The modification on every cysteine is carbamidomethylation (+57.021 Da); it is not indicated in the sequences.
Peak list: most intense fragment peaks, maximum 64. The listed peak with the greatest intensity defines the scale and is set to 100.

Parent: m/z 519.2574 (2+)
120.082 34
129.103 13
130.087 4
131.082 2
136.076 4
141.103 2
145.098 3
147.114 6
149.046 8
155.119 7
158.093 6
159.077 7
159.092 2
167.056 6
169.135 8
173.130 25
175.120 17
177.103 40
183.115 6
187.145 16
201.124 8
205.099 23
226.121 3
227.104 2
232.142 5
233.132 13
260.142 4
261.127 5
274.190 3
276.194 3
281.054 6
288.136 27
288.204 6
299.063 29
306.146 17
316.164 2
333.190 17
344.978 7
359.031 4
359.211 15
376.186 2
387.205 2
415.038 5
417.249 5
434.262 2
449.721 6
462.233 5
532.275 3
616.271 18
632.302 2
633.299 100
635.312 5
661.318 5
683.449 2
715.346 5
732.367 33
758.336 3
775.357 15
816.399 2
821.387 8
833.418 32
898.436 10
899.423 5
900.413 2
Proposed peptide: GFTVNGETGR
Certainty: very high
Also possible: none close
PTMs: none | Molecular formula: C43H68N14O16 | Calculated mass: 1036.4938 Da | Precursor error: +6.2 ppm | Matched intensity: 62% | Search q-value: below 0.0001 | Observed mass: 1036.500 Da
Annotated peaks: 120.082 (imm F) | 131.082 (int. TG-CO) | 158.093 (y1-NH3) | 159.077 (int. TG) | 173.130 (int. TV-CO) | 175.120 (y1) | 177.103 (a2) | 183.115 (int. TV-H2O) | 201.124 (int. TV) | 205.099 (b2) | 232.142 (y2) | 288.136 (b3-H2O) | 306.146 (b3) | 316.164 (y3-NH3) | 333.190 (y3) | 387.205 (b4-H2O) | 462.233 (y4) | 616.271 (y6-NH3) | 633.299 (y6) | 715.346 (y7-NH3) | 732.367 (y7) | 833.418 (y8)

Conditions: Sample species: Arabidopsis thaliana. Sample details: strain: Col-0; genotype: wild type; material: seedlings (cotyledons); treatment: lincomycin; time: 6 days after sowing; extract: soluble protein fraction. Peptides were produced with trypsin as the protease. Instrument = Q Exactive.